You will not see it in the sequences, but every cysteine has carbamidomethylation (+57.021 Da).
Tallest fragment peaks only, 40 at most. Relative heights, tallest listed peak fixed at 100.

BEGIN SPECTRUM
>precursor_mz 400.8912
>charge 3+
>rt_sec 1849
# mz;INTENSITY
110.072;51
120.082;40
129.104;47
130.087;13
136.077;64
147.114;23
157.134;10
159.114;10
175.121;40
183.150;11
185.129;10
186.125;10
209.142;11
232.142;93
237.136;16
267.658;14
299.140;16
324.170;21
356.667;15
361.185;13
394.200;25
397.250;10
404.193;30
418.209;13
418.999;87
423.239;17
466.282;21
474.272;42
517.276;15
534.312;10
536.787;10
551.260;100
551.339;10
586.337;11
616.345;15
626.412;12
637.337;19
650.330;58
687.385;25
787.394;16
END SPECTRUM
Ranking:
1) KVSVHVFGDGR (almost certain)
Modifications: none; Error: +8.9 ppm; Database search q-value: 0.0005; Precursor neutral mass: 1199.652 Da; Order not fixed by the main ion series: V2-V4, G8-D9
Identified fragments: 110.072 = imm H; 120.082 = imm F; 175.121 = y1; 209.142 = int VH-CO; 232.142 = y2; 237.136 = int VH; 267.658 = b5-NH3²⁺; 324.170 = int SVH; 394.200 = y7²⁺; 397.250 = b4-NH3; 404.193 = y4; 423.239 = int VSVH; 534.312 = b5-NH3; 536.787 = y10²⁺; 551.260 = y5; 551.339 = b5; 650.330 = y6; 787.394 = y7

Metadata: The digestion used trypsin. The instrument in this experiment was Orbitrap Fusion Lumos; ions were fragmented by HCD.